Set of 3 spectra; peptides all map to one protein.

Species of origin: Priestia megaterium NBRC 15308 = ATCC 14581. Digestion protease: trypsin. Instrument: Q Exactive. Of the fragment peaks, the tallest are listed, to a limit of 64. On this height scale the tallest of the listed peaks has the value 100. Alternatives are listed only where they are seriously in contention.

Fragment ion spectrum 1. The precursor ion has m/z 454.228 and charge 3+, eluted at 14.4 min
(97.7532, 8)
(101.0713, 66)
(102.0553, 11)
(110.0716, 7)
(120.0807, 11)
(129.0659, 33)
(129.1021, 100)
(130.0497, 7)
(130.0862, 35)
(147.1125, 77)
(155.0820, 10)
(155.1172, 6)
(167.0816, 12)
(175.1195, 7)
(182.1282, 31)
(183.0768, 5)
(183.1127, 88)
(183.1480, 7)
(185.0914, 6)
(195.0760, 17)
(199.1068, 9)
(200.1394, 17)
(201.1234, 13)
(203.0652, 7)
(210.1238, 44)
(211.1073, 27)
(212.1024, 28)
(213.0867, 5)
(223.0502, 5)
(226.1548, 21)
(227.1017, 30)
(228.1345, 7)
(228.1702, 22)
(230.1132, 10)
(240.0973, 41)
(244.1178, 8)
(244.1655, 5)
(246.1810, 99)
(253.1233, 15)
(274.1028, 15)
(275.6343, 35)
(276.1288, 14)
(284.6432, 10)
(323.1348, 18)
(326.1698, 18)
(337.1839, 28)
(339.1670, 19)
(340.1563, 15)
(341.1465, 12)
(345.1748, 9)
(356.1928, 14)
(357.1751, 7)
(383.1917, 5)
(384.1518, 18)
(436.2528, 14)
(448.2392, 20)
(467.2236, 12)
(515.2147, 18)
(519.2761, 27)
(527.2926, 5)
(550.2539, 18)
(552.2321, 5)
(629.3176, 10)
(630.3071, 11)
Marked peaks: 129.1021 y1-H2O; 246.1810 y2; 147.1125 y1; 101.0713 a1; 210.1238 b2-H2O; 130.0862 y1-NH3; 211.1073 b2-NH3; 519.2761 y5; 228.1702 y2-H2O; 448.2392 y4; 339.1670 b3-H2O; 200.1394 a2; 274.1028 internal ASD; 467.2236 b4-H2O; 630.3071 y6-NH3; 102.0553 imm(E); 629.3176 y6-H2O; 228.1345 b2; 357.1751 b3
Leading candidate: QVEQTQQASDVK
How sure: 0.99
Other possibilities: none in contention

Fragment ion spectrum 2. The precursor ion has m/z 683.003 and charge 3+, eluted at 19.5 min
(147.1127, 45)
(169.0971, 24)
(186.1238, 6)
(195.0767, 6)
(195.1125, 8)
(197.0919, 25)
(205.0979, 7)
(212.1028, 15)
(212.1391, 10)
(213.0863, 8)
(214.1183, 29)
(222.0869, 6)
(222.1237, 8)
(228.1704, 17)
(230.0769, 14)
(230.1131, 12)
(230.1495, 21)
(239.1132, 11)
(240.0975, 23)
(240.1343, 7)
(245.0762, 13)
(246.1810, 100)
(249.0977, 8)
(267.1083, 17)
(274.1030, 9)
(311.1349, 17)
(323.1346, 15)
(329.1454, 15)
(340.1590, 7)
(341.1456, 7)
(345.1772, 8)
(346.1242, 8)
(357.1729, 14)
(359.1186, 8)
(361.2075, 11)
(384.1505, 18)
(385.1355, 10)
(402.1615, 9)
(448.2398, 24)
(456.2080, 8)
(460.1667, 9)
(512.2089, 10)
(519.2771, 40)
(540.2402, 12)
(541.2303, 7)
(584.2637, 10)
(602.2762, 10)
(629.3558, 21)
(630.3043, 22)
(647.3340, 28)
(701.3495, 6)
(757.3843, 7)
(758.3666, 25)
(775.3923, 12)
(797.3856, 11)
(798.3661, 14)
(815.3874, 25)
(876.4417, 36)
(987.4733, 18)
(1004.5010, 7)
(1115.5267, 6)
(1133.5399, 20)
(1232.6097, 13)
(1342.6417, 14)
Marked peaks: 246.1810 y2; 147.1127 y1; 519.2771 y5; 876.4417 y8; 214.1183 b2; 647.3340 y6; 758.3666 y7-NH3; 197.0919 b2-NH3; 815.3874 b7; 448.2398 y4; 630.3043 y6-NH3; 230.1495 internal TK; 1133.5399 y10; 987.4733 y9-NH3; 311.1349 b3-H2O; 228.1704 y2-H2O; 212.1028 internal QT-H2O; 329.1454 b3; 230.0769 internal ND; 798.3661 b7-NH3; 1232.6097 y11; 245.0762 internal DE; 775.3923 y7; 230.1131 internal QT; 797.3856 b7-H2O; 361.2075 y3; 212.1391 internal TK-H2O; 274.1030 internal ASD; 402.1615 internal QASD; 460.1667 internal NDET; 359.1186 internal NDE; 346.1242 internal DET; 1004.5010 y9; 541.2303 b5-H2O; 757.3843 y7-H2O; 186.1238 a2; 1115.5267 y10-H2O
Leading candidate: VNDETKQVEQTQQASDVK
How sure: 0.99
Other possibilities: none in contention

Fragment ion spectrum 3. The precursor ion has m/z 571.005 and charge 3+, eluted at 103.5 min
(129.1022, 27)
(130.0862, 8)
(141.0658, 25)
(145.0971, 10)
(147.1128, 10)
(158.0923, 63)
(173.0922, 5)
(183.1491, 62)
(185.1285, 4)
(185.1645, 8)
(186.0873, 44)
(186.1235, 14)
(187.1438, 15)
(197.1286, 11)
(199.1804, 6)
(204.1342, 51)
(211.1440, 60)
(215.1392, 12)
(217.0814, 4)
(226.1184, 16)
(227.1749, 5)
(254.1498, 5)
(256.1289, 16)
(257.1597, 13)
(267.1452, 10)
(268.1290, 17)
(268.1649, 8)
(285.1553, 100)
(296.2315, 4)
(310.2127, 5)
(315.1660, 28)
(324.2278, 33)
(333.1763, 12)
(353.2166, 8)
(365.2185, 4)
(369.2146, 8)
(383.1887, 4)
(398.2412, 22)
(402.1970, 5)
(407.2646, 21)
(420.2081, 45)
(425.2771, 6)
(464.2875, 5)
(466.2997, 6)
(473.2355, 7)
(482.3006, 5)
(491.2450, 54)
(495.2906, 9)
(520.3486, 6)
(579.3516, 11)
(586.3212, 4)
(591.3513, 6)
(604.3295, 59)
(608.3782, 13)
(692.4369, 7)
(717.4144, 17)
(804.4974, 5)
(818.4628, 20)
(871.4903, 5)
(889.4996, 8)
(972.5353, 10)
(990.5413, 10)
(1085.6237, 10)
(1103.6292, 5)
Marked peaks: 285.1553 b3; 158.0923 a2; 183.1491 internal LP-CO; 211.1440 internal LP; 604.3295 y6; 491.2450 y5; 204.1342 y2; 420.2081 y4; 186.0873 b2; 324.2278 internal LPI; 315.1660 y3-H2O; 129.1022 y1-H2O; 398.2412 b4; 818.4628 y8; 268.1290 b3-NH3; 717.4144 y7; 187.1438 internal IT-CO; 186.1235 y2-H2O; 257.1597 a3; 608.3782 b6; 333.1763 y3; 215.1392 internal IT; 197.1286 internal IT-H2O; 145.0971 internal TA-CO; 972.5353 y10-H2O; 1085.6237 y11-H2O; 990.5413 y10; 267.1452 b3-H2O; 147.1128 y1; 495.2906 b5; 889.4996 y9; 130.0862 y1-NH3; 473.2355 y5-H2O; 199.1804 internal II-CO; 591.3513 b6-NH3; 425.2771 internal PIIT; 871.4903 y9-H2O; 402.1970 y4-H2O; 310.2127 internal VLP; 1103.6292 y11; 173.0922 internal TA; 227.1749 internal II; 804.4974 b8-H2O; 217.0814 internal SE; 586.3212 y6-H2O; 185.1285 internal LA
Leading candidate: NAVLPIITATLLASEGK
How sure: 0.99
Other possibilities: none in contention

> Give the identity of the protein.
UDP-N-acetylglucosamine 1-carboxyvinyltransferase (murA, A0A0B6AJU0).

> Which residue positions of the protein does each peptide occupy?
NAVLPIITATLLASEGK (23-39), VNDETKQVEQTQQASDVK (417-434), QVEQTQQASDVK (423-434).

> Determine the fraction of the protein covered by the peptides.
Coverage 8% (35/434 residues).